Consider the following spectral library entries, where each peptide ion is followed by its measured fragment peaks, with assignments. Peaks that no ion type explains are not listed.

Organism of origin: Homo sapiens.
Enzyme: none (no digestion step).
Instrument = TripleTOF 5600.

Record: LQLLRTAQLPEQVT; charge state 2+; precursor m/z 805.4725
> 242.150[12%] [b2]
> 355.160[52%] [int. PEQ]
> 454.229[15%] [int. PEQV]
> 573.292[20%] [y5]
> 624.411[6%] [b5]
> 686.377[5%] [y6]
> 696.407[8%] [b12^2]
> 745.942[5%] [b13^2]
> 796.502[7%] [b7]
> 896.561[12%] [a8]
> 924.554[19%] [b8]
> 1009.655[57%] [a9]
> 1037.651[100%] [b9]
> 1235.746[6%] [a11]
> 1263.741[12%] [b11]
> 1363.824[6%] [a12]
> 1391.801[5%] [b12]
Reliability: 99%

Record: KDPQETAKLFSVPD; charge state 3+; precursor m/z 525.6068
> 120.080[5%] [immonium F]
> 226.116[11%] [b2-H2O]
> 231.095[100%] [y2]
> 233.163[3%] [int. LF-CO]
> 244.128[5%] [b2]
> 261.157[3%] [int. LF]
> 355.161[6%] [int. PQE]
> 456.209[2%] [int. PQET]
> 469.248[2%] [b4]
> 527.241[3%] [int. PQETA]
> 598.282[7%] [b5]
> 614.324[2%] [b11-H2O^2]
> 663.850[6%] [b12-H2O^2]
> 672.861[39%] [b12^2]
> 681.326[2%] [b6-H2O]
> 699.336[4%] [b6]
> 770.361[6%] [b7]
> 898.456[3%] [b8]
Reliability: 99%

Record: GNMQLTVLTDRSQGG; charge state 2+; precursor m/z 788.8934
> 504.262[26%] [y5]
> 619.283[33%] [y6]
> 720.329[31%] [y7]
> 833.414[100%] [y8]
> 932.481[52%] [y9]
> 1033.530[73%] [y10]
> 1146.604[69%] [y11]
> 1274.681[20%] [y12]
Reliability: 99%

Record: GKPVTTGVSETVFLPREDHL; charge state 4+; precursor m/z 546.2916
> 120.080[9%] [immonium F]
> 169.130[12%] [int. PV-CO]
> 173.126[12%] [int. VT-CO]
> 186.121[14%] [b2]
> 189.084[11%] [int. SE-CO]
> 197.126[9%] [int. PV]
> 201.120[10%] [int. VT]
> 217.079[20%] [int. SE]
> 269.158[12%] [y2]
> 280.163[11%] [int. PVT-H2O]
> 298.175[11%] [int. PVT]
> 300.117[16%] [int. SET-H2O]
> 318.129[15%] [int. SET]
> 456.242[13%] [int. PVTTG]
> 498.230[17%] [int. PRED]
> 555.309[14%] [int. PVTTGV]
> 605.336[9%] [y10-NH3^2]
> 623.349[11%] [b7-H2O]
> 641.360[43%] [b7]
> 712.431[12%] [a8]
> 740.432[33%] [b8]
> 748.351[10%] [y6-H2O]
> 766.389[83%] [y6]
> 879.473[36%] [y7]
> 1026.542[58%] [y8]
> 1125.599[35%] [y9]
> 1226.645[63%] [y10]
> 1355.691[26%] [y11]
> 1424.722[15%] [y12-H2O]
> 1442.718[100%] [y12]
> 1997.044[8%] [y18]
Reliability: 99%